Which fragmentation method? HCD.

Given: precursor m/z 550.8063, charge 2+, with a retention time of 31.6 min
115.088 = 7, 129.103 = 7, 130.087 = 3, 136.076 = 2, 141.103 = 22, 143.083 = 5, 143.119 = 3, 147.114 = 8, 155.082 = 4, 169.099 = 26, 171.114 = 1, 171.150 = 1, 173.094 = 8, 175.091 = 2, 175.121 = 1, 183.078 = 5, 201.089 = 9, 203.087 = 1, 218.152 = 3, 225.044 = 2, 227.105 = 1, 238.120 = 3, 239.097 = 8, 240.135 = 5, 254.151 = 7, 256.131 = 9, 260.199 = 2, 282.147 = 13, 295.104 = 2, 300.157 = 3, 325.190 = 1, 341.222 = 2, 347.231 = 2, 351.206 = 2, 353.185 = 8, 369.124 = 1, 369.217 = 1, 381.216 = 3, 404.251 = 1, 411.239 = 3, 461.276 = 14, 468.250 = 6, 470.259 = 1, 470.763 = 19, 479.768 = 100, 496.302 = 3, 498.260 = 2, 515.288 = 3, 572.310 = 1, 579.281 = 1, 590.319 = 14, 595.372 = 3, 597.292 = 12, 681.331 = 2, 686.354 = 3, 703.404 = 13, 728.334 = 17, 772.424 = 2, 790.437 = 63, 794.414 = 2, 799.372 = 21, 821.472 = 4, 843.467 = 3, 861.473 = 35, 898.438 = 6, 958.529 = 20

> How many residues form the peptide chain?
12 residues in total.

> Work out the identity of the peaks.
115.088 (a2), 129.103 (y1-H2O), 130.087 (y1-NH3), 141.103 (internal AP-CO), 143.083 (b2), 147.114 (y1), 169.099 (internal AP), 238.120 (internal PAS-H2O), 240.135 (b3), 256.131 (internal PAS), 260.199 (y2), 282.147 (internal LEG-H2O), 300.157 (internal LEG), 347.231 (y3), 369.217 (internal PASL), 404.251 (y4), 461.276 (y5), 470.763 (y10-H2O++), 479.768 (y10++), 498.260 (internal PASLE), 515.288 (y11++), 572.310 (y6-H2O), 590.319 (y6), 703.404 (y7), 772.424 (y8-H2O), 790.437 (y8), 843.467 (y9-H2O), 861.473 (y9), 958.529 (y10)

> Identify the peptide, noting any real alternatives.
AAPASLEGGSLK
Est. probability: 99%
Also possible: none